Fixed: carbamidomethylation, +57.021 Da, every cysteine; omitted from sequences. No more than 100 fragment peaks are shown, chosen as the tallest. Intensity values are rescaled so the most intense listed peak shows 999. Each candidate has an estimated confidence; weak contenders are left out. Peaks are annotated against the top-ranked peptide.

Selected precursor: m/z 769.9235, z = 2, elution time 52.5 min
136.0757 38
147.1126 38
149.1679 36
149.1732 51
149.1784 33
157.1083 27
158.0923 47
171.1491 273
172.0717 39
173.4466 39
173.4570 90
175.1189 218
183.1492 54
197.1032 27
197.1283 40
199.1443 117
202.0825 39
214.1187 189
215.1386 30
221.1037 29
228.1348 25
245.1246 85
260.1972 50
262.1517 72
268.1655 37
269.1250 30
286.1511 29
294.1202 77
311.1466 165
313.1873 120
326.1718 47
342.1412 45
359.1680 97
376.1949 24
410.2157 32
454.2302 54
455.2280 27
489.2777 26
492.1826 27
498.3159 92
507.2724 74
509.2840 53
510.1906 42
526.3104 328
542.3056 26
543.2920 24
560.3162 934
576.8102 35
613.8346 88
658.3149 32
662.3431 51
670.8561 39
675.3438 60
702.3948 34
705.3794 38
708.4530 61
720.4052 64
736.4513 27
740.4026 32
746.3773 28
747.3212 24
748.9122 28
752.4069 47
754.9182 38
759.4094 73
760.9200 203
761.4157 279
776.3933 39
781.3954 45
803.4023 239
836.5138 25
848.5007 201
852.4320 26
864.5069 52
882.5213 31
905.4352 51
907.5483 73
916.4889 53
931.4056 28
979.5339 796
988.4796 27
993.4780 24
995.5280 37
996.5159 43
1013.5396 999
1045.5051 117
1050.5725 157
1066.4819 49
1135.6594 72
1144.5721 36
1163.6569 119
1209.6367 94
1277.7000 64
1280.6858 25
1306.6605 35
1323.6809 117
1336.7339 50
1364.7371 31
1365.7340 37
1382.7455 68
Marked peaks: 157.1083 is y1-H2O, 158.0923 is y1-NH3, 171.1491 is a2, 172.0717 is internal NG, 175.1189 is y1, 199.1443 is b2, 202.0825 is internal NS, 214.1187 is internal VN, 228.1348 is internal LN, 245.1246 is y2-NH3, 262.1517 is y2, 268.1655 is internal PIG, 313.1873 is b3, 359.1680 is y3-NH3, 376.1949 is y3, 454.2302 is internal PIGAD, 489.2777 is y4, 498.3159 is a5, 507.2724 is y10++, 509.2840 is b5-NH3, 526.3104 is b5, 542.3056 is y5-H2O, 543.2920 is y5-NH3, 560.3162 is y5, 576.8102 is y11-NH3++, 613.8346 is y12++, 658.3149 is y6-NH3, 662.3431 is y13-NH3++, 670.8561 is y13++, 675.3438 is y6, 708.4530 is a7, 736.4513 is b7, 746.3773 is y7, 760.9200 is p-H2O++, 761.4157 is p-NH3++, 803.4023 is y8, 836.5138 is a9, 864.5069 is b9, 916.4889 is y9, 979.5339 is b10, 995.5280 is y10-H2O, 996.5159 is y10-NH3, 1013.5396 is y10, 1050.5725 is b11, 1135.6594 is a12, 1163.6569 is b12, 1209.6367 is y12-NH3, 1277.7000 is b13, 1323.6809 is y13-NH3, 1336.7339 is a14, 1364.7371 is b14, 1365.7340 is b14 isotope
Sequence: VVNGRPIGADALNSR (confidence 99%)
Precursor mass error: -0.0 ppm
Cleavages seen: 12 of 14
Source protein: Oxidoreductase, 2-nitropropane dioxygenase family protein (HMPREF0397_0307, D5RAS2)
Neutral mass: 1537.832 Da
Residues the ladder does not order: G4-R5

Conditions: Source species: Fusobacterium nucleatum subsp. nucleatum ATCC 23726. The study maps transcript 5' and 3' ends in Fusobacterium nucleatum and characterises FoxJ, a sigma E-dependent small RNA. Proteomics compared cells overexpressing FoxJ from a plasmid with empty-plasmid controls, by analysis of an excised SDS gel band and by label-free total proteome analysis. Experimental condition: strain: ATCC 23726; material: cells; genome: NZ_CP028109.1. Cleaved with trypsin. The mass spectrometer used was Orbitrap Fusion, with HCD as the fragmentation method.